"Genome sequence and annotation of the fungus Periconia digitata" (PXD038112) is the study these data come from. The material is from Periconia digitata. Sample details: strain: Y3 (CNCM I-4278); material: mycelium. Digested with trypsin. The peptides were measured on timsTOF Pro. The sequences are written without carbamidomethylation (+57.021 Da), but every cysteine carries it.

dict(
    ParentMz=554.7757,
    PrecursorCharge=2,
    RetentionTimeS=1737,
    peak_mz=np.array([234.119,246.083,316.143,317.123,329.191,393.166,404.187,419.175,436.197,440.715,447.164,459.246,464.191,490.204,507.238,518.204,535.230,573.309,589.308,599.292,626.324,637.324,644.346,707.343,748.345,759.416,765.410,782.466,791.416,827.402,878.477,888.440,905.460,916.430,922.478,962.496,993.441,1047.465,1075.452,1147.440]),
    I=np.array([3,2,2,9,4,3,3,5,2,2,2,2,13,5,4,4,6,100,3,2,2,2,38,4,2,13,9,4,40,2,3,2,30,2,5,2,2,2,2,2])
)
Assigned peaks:
mz,ion
589.308,y5
759.416,y7 +GL
922.478,y8 +Y
748.345,b7
905.460,y8-NH3
Possible sequences:
- ADYGLDLVDK 0.90
Formula: C49H77N11O18; Precursor mass error: -7.2 ppm; Bond coverage: 4 of 9; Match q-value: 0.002; From protein: Large ribosomal subunit protein uL29m (PDIGIT_LOCUS10674, A0A9W4UJX7); Protein's organism: Periconia digitata; Measured neutral mass: 1107.537 Da